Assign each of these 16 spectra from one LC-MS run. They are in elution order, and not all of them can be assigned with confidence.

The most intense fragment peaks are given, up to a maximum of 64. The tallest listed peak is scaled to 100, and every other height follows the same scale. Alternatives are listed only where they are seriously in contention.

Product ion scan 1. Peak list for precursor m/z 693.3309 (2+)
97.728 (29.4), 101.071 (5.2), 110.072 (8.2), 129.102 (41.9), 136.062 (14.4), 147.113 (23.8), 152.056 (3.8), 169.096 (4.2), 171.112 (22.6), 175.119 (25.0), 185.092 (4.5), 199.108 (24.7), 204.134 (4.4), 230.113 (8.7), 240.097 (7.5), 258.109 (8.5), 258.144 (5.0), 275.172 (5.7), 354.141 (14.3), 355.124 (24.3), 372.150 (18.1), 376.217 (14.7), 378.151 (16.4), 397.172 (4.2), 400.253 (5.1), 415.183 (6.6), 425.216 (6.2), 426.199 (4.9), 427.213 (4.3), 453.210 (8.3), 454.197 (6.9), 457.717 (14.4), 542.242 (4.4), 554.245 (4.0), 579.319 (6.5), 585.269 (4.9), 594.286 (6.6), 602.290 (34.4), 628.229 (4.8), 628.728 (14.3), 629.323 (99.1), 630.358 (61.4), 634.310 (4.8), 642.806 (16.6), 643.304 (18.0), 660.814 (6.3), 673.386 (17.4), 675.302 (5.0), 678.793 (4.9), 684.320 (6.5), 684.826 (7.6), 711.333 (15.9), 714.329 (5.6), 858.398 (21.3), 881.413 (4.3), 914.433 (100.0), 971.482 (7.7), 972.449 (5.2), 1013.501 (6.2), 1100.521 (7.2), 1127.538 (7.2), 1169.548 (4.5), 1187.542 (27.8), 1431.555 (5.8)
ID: QENVPSQPSQDR picked at isotope +1
Conf.: highly likely, 85%
Mods: none | Monoisotopic mass: 1383.6379 Da
Fragment assignments: {"y8": 914.43, "y5": 602.29, "y1": 175.12, "b3-NH3": 355.12, "b3": 372.15, "y8++": 457.72, "b3-H2O": 354.14, "a2": 230.11, "b2": 258.11, "b4-H2O": 453.21, "precursor-NH3++ iso1": 684.83, "b2-H2O": 240.10, "y10": 1127.54, "b4-NH3": 454.20, "precursor-NH3++": 684.32, "y9": 1013.50, "a1": 101.07, "y5-NH3": 585.27}

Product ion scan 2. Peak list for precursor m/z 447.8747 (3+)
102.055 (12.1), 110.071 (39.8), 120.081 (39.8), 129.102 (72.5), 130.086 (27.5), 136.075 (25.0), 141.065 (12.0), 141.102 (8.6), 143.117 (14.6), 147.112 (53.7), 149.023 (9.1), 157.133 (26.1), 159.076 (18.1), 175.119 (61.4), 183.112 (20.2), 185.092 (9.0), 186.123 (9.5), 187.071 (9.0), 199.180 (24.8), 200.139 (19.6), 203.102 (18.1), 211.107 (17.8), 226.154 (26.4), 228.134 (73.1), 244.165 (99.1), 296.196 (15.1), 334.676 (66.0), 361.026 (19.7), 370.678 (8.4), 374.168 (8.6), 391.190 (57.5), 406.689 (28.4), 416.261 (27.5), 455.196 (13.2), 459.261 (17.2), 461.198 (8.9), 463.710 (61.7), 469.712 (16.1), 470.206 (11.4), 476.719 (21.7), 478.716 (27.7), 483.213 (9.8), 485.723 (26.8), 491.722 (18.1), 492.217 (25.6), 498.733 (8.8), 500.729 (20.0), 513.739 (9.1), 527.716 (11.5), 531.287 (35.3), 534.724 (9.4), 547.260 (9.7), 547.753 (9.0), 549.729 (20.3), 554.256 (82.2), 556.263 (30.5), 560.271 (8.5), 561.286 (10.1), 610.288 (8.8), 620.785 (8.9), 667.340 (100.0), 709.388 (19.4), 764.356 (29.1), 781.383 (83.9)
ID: TEISFRPNDPK + a calcium ion in place of two protons (+37.947 Da) (site open)
Conf.: about even, 40%
Fragment assignments: {"y2": 244.17, "y1-H2O": 129.10, "y1": 147.11, "imm. F": 120.08, "y9++": 556.26, "y1-NH3": 130.09, "y2-H2O": 226.15, "b9++": 549.73, "a2": 203.10, "imm. E": 102.06, "y9-H2O++": 547.26, "y9-NH3++": 547.75, "y10++": 620.79, "b5-H2O": 560.27}

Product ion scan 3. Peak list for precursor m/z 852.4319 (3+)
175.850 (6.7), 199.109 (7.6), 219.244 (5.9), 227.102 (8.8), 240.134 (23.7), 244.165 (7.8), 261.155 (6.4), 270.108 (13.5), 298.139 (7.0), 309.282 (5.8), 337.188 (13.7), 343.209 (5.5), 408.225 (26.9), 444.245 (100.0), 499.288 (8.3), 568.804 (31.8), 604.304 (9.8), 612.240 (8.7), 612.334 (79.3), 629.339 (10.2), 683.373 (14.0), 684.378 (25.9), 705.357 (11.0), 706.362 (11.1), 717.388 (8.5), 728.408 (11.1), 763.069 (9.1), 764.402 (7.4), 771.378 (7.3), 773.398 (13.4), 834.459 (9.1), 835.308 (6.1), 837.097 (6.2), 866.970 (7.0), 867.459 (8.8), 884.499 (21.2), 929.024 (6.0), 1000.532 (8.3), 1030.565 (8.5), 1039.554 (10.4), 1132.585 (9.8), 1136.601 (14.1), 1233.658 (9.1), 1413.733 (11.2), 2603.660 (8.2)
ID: GPDPEPTQPGTVKNPPEAATAPASPK picked at isotope +1
Conf.: about even, 60%
Fragment assignments: {"y12++": 568.80, "y12": 1136.60, "b3": 270.11, "y11": 1039.55, "y5": 499.29, "y2": 244.17, "y18++": 866.97}

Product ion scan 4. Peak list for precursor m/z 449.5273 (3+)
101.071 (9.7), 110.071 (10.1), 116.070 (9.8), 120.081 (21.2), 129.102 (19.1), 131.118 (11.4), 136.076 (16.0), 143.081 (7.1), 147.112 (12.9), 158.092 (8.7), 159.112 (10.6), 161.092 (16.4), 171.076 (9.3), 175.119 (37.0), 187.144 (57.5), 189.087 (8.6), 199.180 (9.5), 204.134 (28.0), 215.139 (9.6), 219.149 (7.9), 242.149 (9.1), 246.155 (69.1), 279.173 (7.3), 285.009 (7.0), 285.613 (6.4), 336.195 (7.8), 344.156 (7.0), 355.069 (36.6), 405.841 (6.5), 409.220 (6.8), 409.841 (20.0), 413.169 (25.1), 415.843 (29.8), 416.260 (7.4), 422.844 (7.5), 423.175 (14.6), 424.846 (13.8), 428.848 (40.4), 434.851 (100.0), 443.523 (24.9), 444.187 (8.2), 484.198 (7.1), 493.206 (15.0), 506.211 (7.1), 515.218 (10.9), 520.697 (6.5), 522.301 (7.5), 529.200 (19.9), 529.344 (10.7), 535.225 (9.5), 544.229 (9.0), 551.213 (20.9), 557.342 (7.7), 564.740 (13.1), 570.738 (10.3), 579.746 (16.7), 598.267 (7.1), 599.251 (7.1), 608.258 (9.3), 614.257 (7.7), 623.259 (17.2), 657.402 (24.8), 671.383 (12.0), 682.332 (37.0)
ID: TSASIGSLC(cam)ADAR and a calcium ion in place of two protons (+37.947 Da), position not fixed by the fragments
Conf.: about even, 40%
Fragment assignments: {"y2": 246.16, "y1": 175.12, "y12+++": 415.84, "precursor-H2O+++": 443.52, "y12++": 623.26, "y11++": 579.75, "a2": 161.09, "y11-H2O++": 570.74, "y10-H2O++": 535.23, "b2-H2O": 171.08, "y10++": 544.23, "y1-NH3": 158.09, "b2": 189.09, "y12-H2O++": 614.26}

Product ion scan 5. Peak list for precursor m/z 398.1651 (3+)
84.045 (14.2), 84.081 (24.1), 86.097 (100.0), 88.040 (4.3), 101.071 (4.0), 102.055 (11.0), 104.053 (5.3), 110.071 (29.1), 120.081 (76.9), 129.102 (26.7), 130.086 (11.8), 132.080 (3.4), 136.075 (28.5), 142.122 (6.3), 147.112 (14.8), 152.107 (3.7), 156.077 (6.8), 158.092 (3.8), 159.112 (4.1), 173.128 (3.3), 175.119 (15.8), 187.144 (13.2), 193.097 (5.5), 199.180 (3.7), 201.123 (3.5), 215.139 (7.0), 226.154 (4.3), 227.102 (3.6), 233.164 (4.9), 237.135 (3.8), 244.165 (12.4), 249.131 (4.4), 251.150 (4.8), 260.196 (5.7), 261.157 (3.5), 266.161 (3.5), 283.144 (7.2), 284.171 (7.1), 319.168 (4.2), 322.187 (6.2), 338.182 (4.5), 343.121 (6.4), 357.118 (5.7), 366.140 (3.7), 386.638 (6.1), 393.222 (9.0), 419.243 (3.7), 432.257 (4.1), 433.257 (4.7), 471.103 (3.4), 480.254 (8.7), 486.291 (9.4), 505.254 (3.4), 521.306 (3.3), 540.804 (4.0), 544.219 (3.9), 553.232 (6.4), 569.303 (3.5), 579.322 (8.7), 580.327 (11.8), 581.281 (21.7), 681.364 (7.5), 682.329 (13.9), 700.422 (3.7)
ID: SSEEIESAFR + a calcium ion in place of two protons (+37.947 Da) (site open)
Conf.: more likely than not, 75%
Fragment assignments: {"imm. L/I": 86.10, "imm. F": 120.08, "y1": 175.12, "imm. E-H2O": 84.05, "imm. E": 102.06, "y3": 393.22, "y4": 480.25, "y9++": 553.23, "y2": 322.19, "y9-H2O++": 544.22, "y1-NH3": 158.09, "b4": 471.10}

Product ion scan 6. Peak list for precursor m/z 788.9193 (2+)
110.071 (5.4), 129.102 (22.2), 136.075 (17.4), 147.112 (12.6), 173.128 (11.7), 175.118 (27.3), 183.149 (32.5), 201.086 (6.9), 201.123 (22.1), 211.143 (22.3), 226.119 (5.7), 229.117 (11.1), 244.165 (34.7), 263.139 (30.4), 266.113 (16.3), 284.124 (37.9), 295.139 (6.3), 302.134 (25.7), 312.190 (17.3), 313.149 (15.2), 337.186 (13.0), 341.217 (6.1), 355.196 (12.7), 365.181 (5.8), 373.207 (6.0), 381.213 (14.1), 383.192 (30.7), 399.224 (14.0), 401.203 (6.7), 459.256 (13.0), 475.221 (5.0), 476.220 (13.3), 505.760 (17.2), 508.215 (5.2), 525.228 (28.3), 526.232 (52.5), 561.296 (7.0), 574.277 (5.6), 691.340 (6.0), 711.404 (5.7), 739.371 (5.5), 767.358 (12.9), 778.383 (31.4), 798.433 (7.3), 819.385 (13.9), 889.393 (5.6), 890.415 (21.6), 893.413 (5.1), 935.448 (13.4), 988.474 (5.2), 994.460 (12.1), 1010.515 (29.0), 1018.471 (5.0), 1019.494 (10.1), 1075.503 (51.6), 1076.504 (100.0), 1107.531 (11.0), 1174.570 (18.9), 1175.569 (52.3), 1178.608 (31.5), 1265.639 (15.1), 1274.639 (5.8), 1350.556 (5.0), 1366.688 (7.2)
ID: PLTSPAPDSPEQIPK
Conf.: highly likely, 90%
Mods: none | Monoisotopic mass: 1575.8144 Da
Fragment assignments: {"internal-APD": 284.12, "y2": 244.17, "a2": 183.15, "y11": 1178.61, "y9": 1010.52, "b2": 211.14, "y1-H2O": 129.10, "b3": 312.19, "y9++": 505.76, "y12": 1265.64, "b4-H2O": 381.21, "b4": 399.22, "y1": 147.11, "y7": 798.43, "y13": 1366.69, "y6": 711.40}

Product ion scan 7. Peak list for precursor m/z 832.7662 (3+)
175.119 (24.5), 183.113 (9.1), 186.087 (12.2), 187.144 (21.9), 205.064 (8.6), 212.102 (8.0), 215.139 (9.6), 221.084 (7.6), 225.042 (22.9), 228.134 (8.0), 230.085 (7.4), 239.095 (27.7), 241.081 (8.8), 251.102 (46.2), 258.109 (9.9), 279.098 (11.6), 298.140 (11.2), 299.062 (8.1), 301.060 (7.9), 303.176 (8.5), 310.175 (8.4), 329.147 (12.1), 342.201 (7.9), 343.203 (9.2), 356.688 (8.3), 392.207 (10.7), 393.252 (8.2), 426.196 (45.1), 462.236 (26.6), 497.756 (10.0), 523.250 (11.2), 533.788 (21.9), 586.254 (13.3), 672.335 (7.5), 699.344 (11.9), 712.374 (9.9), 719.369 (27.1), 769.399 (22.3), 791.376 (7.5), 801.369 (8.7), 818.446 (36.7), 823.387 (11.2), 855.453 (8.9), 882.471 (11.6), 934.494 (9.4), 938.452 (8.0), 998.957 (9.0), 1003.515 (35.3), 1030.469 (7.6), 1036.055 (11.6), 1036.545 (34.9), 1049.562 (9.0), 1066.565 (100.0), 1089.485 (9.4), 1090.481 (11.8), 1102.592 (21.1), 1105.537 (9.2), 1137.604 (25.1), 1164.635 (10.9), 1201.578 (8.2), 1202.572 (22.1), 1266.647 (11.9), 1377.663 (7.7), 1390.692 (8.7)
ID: PAEQPPVVGQVQEAPSIGLNNSHK
Conf.: almost certain, 99%
Mods: none | Monoisotopic mass: 2495.2769 Da
Fragment assignments: {"y10": 1066.57, "b4": 426.20, "b8": 818.45, "b10": 1003.52, "b7": 719.37, "y11": 1137.60, "y7": 769.40, "y10++": 533.79, "b11": 1102.59, "internal-GQ": 186.09, "internal-AEQ": 329.15, "y12": 1266.65, "y20++": 1036.06, "y8": 882.47, "b5": 523.25, "b3": 298.14, "y6": 712.37, "internal-EQ": 258.11, "y6++": 356.69, "internal-PPVV": 393.25, "internal-QV": 228.13, "y13-NH3": 1377.66}

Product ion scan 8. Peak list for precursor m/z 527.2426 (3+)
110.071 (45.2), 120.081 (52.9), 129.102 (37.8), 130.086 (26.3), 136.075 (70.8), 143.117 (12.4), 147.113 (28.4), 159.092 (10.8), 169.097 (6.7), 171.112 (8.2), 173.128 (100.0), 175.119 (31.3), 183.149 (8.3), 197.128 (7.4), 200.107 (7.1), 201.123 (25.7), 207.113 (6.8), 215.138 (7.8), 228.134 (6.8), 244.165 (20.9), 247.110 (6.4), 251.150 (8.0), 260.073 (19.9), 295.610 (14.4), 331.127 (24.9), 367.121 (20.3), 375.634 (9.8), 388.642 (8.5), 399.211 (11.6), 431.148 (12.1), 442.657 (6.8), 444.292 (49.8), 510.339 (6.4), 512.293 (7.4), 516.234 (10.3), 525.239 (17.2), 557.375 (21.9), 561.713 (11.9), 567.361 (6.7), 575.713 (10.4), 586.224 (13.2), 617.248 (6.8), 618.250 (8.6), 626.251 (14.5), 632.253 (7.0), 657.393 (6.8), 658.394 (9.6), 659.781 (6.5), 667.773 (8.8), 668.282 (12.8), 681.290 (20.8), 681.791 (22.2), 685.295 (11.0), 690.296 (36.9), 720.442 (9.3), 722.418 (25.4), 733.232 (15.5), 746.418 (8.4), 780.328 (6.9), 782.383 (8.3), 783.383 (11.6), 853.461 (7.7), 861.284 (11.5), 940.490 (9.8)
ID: SLTNDWEEHLAVK plus a potassium ion in place of a proton (+37.956 Da), site not determined
Conf.: highly likely, 90%
Fragment assignments: {"a2": 173.13, "imm. H": 110.07, "y1-H2O": 129.10, "y11++": 690.30, "y1": 147.11, "y1-NH3": 130.09, "b2": 201.12, "y11-NH3++": 681.79, "y11-H2O++": 681.29, "y8++": 525.24, "imm. W": 159.09, "b9++": 575.71, "y8-H2O++": 516.23, "b11++": 667.77, "b10++": 632.25, "y5": 567.36}

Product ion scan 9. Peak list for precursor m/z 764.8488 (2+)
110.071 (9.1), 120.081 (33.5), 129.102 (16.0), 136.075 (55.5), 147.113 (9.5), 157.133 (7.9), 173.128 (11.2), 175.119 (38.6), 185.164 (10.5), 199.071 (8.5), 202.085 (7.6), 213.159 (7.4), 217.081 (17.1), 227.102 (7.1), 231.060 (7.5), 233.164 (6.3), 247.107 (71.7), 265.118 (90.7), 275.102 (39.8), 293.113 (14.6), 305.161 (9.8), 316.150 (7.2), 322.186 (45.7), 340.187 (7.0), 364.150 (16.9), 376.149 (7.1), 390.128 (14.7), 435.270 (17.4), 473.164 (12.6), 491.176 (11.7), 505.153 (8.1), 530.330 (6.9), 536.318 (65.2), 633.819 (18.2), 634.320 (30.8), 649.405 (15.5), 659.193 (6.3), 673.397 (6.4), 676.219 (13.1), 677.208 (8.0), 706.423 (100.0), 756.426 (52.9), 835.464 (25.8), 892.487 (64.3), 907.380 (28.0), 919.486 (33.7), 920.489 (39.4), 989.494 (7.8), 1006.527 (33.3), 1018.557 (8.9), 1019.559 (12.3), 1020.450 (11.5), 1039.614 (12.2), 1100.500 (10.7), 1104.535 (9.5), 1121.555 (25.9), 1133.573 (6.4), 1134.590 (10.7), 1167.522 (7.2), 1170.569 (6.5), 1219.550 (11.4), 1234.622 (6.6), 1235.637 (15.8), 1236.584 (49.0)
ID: EYDDNGEGITIFR
Conf.: almost certain, 99%
Mods: none | Monoisotopic mass: 1527.6842 Da
Fragment assignments: {"y6": 706.42, "a2": 265.12, "y4": 536.32, "y8": 892.49, "imm. Y": 136.08, "y11": 1236.58, "y2": 322.19, "b2-H2O": 275.10, "y1": 175.12, "imm. F": 120.08, "y9": 1006.53, "y10": 1121.56, "y7": 835.46, "y3": 435.27, "y5": 649.41, "b3-H2O": 390.13, "b2": 293.11, "b6-H2O": 676.22, "y11-NH3": 1219.55, "y2-NH3": 305.16, "y10-NH3": 1104.54, "b4-H2O": 505.15, "b6-NH3": 677.21, "y9-NH3": 989.49, "internal-DD": 231.06}

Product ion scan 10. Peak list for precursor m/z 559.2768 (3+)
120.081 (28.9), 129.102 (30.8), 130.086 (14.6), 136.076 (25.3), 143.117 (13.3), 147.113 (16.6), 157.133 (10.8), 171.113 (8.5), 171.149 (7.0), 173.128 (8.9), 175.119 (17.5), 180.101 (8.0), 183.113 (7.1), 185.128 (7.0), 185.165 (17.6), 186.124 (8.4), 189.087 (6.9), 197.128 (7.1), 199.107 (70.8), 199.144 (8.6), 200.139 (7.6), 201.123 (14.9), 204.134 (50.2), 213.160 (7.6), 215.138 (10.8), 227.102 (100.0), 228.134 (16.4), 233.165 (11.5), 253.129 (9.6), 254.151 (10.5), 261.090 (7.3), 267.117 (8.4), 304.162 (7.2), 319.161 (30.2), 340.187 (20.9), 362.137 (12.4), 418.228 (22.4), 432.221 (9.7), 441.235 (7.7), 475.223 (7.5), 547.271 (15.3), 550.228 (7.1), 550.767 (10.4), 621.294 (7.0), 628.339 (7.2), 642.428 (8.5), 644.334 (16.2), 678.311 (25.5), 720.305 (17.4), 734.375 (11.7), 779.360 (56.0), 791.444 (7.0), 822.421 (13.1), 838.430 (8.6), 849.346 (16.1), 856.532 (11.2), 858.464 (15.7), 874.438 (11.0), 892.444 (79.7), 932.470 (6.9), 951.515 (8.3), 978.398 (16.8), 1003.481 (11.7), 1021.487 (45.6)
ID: ASLLQAIEEC(cam)QQER picked at isotope +1
Conf.: highly likely, 90%
Mods: carbamidomethylation on C10 | Monoisotopic mass: 1673.8043 Da
Fragment assignments: {"y1": 175.12, "y5": 720.31, "y7": 978.40, "y6": 849.35, "b3-H2O": 254.15, "y3": 432.22, "y2": 304.16}

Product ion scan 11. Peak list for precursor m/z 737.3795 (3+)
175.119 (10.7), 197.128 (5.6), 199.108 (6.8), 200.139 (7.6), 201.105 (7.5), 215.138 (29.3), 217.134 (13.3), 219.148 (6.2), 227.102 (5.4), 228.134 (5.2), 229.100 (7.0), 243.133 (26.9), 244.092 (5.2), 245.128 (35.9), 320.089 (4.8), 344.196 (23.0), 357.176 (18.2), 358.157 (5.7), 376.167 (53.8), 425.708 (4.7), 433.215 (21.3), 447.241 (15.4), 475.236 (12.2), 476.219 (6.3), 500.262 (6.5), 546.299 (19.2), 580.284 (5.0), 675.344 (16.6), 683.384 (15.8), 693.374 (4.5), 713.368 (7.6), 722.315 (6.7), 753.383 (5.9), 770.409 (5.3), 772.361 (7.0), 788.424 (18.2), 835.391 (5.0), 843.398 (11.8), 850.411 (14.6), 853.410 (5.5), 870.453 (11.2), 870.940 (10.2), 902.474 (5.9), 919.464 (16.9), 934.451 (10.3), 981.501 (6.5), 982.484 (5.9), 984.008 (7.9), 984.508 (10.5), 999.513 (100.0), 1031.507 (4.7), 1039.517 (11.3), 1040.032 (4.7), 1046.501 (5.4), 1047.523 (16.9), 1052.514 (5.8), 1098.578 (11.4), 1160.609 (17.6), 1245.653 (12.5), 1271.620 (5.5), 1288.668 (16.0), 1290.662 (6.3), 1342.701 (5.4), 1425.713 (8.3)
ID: IENISN(deam)LHQLQMLELGSNR
Conf.: more likely than not, 80%
Runners-up: IEN(deam)ISNLHQLQMLELGSNR, less likely, 10%; IENISNLHQLQMLELGSNR picked at isotope +1, less likely, 5%
Fragment assignments for the first candidate: {"a2": 215.14, "b2": 243.13, "y4": 433.22, "y5": 546.30, "y7": 788.42, "b3": 357.18, "y10": 1160.61, "y8": 919.46, "y9": 1047.52, "y6": 675.34, "y11": 1288.67, "y1": 175.12, "y17++": 984.51, "y15++": 870.94, "y12": 1425.71, "y12++": 713.37, "y7-H2O": 770.41}

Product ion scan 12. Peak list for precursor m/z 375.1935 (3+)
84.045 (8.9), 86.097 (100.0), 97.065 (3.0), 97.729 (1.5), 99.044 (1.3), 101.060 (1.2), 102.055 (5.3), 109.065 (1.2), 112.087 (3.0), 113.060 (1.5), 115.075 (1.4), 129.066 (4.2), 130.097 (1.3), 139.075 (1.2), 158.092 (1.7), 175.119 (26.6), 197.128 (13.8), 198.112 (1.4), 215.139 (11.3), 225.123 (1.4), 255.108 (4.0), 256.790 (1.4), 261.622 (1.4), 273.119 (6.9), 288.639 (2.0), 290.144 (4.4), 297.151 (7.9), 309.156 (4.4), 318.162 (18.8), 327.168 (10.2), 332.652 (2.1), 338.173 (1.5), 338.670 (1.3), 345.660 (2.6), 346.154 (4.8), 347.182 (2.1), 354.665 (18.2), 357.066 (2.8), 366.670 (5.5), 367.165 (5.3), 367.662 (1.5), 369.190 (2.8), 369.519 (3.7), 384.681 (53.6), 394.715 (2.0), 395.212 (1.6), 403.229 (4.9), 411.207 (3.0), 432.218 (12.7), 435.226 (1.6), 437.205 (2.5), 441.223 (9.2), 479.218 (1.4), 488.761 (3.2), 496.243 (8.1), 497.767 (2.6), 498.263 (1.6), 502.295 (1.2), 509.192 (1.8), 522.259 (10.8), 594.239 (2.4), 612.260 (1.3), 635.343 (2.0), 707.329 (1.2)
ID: EIIDLVLDR, carrying a calcium ion in place of two protons (+37.947 Da) at an undetermined site
Conf.: highly likely, 90%
Fragment assignments: {"imm. L/I": 86.10, "y6++": 384.68, "y1": 175.12, "y7-H2O++": 432.22, "a2": 215.14, "y7++": 441.22, "imm. E-H2O": 84.05, "y2-NH3": 273.12, "a1": 102.06, "y3": 403.23, "y2": 290.14, "precursor-NH3+++": 369.52, "y8-H2O++": 488.76, "imm. R-NH3": 112.09, "precursor-H2O+++": 369.19, "y8++": 497.77, "b4": 509.19, "y1-NH3": 158.09, "b2-H2O": 225.12, "internal-ID(ca)LV": 479.22, "y6+++": 256.79, "y4": 502.30}

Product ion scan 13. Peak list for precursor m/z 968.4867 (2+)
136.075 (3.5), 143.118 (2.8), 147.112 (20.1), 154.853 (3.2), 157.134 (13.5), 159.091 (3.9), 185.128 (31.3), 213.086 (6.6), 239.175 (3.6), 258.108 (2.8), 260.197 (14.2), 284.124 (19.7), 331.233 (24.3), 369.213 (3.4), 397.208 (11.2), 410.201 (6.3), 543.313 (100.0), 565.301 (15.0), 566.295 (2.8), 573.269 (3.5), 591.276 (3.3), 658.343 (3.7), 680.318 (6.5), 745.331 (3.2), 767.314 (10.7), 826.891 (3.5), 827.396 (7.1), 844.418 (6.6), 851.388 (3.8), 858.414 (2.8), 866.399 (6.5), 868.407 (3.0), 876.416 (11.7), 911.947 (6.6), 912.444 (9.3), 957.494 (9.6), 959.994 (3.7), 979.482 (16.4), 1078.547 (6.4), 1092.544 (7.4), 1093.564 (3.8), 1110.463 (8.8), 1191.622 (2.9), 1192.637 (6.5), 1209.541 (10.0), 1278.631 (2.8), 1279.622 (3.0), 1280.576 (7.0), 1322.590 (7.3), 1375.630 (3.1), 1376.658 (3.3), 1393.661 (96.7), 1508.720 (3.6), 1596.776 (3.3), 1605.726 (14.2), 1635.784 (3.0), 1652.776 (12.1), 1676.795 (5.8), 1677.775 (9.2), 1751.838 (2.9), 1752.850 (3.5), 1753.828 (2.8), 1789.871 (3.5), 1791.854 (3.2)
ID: not identified

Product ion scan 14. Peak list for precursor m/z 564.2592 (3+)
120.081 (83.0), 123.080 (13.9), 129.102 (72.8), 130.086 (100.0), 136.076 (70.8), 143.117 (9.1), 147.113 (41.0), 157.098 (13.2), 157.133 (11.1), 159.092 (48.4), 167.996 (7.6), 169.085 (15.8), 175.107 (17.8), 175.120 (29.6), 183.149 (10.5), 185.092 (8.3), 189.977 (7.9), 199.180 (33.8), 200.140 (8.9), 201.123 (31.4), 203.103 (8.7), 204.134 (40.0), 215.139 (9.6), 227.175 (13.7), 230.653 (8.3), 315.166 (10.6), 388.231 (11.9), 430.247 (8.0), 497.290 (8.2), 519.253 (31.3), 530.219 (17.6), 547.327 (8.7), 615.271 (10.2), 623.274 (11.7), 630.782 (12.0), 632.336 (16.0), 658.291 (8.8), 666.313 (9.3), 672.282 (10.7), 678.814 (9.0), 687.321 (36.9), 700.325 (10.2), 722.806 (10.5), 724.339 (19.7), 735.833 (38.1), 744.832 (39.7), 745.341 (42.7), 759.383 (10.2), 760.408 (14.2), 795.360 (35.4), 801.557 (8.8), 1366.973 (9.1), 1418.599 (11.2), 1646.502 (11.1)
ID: TTDIFQTVDLWEGK plus a calcium ion in place of two protons (+37.947 Da), site not determined
Conf.: highly likely, 90%
Fragment assignments: {"y1-NH3": 130.09, "imm. F": 120.08, "y1-H2O": 129.10, "imm. W": 159.09, "y1": 147.11, "y2": 204.13, "y12++": 744.83, "y12-H2O++": 735.83, "y11++": 687.32, "y13++": 795.36, "internal-TV": 201.12, "y4": 519.25, "a2": 175.11, "y5": 632.34, "y10++": 630.78, "y3-H2O": 315.17, "y11-NH3++": 678.81, "b2": 203.10, "b2-H2O": 185.09}

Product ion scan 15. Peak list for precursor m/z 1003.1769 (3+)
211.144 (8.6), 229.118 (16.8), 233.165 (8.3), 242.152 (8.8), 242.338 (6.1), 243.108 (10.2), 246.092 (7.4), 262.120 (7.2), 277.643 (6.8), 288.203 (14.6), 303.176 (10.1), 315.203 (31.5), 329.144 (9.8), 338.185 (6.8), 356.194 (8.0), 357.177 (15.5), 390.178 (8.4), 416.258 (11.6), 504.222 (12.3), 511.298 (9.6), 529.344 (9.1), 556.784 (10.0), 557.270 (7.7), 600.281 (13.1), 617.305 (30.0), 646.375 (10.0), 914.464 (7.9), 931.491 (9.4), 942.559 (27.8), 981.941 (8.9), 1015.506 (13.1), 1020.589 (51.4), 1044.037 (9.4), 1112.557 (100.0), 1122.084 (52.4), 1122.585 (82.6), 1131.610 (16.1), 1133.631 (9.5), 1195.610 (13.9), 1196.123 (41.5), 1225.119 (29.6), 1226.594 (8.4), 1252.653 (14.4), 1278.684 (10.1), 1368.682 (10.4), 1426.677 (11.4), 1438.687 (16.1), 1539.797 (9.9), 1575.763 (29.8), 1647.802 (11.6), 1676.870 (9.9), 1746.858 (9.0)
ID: no peptide assigned

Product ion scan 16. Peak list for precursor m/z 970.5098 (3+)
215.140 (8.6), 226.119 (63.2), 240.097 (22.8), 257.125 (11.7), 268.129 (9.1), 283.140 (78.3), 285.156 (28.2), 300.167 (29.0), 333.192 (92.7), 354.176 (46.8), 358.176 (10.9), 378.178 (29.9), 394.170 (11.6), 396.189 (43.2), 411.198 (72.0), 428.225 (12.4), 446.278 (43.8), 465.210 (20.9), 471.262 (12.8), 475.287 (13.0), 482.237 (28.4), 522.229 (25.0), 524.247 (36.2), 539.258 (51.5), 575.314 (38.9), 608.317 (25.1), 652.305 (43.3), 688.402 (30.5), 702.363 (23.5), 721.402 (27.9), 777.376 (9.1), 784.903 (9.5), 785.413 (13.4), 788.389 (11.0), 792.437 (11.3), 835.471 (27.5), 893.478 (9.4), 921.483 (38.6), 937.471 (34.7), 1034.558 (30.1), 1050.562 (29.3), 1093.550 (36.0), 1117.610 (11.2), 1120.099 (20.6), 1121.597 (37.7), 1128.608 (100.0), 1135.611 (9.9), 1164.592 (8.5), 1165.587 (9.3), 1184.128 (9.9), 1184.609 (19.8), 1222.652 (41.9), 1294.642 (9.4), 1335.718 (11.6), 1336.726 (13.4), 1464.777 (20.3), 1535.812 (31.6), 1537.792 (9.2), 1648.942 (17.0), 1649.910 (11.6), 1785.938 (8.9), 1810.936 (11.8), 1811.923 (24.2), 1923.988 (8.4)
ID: GSKGDC(cam)TVLKPTLM(ox)AAVPEIMDRIYK
Conf.: less likely, 20%
Runners-up: GMGVFFC(cam)KVPIHWTNVVKTAEVSSSK picked at isotope +1, less likely, 15%
Fragment assignments for the first candidate: {"y7-NH3": 921.48, "b8-H2O++": 394.17, "b15++": 788.39, "y9 iso1": 1165.59, "y9": 1164.59}

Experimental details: Sampled organism(s): Mus musculus. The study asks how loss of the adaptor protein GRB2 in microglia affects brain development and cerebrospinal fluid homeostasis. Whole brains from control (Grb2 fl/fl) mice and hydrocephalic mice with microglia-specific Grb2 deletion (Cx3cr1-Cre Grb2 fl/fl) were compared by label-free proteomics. Recorded for this sample: material: whole brain; genotype: microglia-specific Grb2 knockout (Cx3cr1-Cre Grb2 fl/fl); health: hydrocephalus. Digestion protease: trypsin. The instrument in this experiment was Q Exactive Plus; ions were fragmented by HCD.